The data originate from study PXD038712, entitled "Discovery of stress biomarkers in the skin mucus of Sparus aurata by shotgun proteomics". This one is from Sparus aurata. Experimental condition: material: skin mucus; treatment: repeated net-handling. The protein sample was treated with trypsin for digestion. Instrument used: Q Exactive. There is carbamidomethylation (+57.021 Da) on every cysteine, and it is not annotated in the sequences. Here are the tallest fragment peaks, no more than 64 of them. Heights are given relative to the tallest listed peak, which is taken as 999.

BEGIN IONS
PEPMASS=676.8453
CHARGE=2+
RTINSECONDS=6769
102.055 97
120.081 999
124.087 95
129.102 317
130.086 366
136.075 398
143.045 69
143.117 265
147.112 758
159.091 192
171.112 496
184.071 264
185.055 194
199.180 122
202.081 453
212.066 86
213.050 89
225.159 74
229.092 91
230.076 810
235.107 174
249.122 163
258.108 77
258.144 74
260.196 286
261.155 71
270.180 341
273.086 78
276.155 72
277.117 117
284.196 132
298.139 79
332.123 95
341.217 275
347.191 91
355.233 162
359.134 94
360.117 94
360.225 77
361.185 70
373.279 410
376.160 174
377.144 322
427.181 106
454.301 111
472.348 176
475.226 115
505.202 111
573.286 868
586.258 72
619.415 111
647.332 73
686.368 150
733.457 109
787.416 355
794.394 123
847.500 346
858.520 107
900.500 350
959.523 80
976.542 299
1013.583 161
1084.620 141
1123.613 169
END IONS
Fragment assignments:
102.055	E immonium
120.081	F immonium
129.102	y1-H2O
130.086	y1-NH3
147.112	y1
202.081	a2
212.066	b2-H2O
213.050	b2-NH3
229.092	internal NN
230.076	b2
249.122	internal FE-CO
260.196	y2
277.117	internal FE
359.134	b3-H2O
360.117	b3-NH3
360.225	internal FVL
361.185	internal NFV
373.279	y3
376.160	internal NNF
377.144	b3
472.348	y4
475.226	internal NNFV
505.202	internal FENN
619.415	y5
733.457	y6
847.500	y7
959.523	y8-NH3
976.542	y8
1123.613	y9
Candidate: NDFENNFVLIK (confident)
Formula: C62H93N15O19
Precursor error: -0.9 ppm
Backbone bonds with an ion: 9 of 10
Protein match: Keratin, type II cytoskeletal 8-like (LOC115583920, A0A671XHD7)
Taxon: Sparus aurata
Residues whose order the peaks leave open: N1-D2
Further peaks fit a co-eluting peptide: AVVALLTIPEAEK [z=2] - b2 171.112, b3 270.180, y2 276.155, b4 341.217, y3 347.191, b5 454.301, y5 573.286, y6 686.368, y7 787.416, y8 900.500, y9 1013.583, y10 1084.620